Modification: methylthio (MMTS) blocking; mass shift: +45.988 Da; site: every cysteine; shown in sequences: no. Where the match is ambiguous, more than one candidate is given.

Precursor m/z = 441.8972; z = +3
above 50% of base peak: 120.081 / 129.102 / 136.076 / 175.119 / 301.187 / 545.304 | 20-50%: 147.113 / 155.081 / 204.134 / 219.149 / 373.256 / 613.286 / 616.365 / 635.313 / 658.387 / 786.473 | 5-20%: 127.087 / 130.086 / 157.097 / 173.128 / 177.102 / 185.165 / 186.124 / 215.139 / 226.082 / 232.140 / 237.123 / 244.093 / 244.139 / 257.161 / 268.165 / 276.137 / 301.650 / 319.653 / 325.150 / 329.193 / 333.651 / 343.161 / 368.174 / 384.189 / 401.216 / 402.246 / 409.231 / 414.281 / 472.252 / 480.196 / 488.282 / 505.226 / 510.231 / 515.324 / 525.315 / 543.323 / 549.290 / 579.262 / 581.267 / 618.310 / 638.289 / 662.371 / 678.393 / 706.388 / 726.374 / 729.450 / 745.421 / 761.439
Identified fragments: y1 175.119, y3 373.256, y4 488.282, y5 545.304, y6 658.387, y7 745.421, b2 276.137, b4 480.196, b5 579.262, b6 2+ 333.651, y2-NH3 257.161
Sequence: M(+15.99)KGM(+15.99)VSIGDVVR, probability 99%
PTMs: oxidation on M1 and oxidation on M4 | Calculated mass: 1322.6686 Da | Share of listed intensity explained: 23% | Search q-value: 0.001 | Protein match: CBS domain-containing protein (AXG93_4751s1240, A0A176VE52) | Organism: Marchantia polymorpha

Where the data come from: The sample derives from Marchantia polymorpha. The peptides result from digestion with trypsin. Mass spectrometer Orbitrap Exploris 480, fragmentation HCD.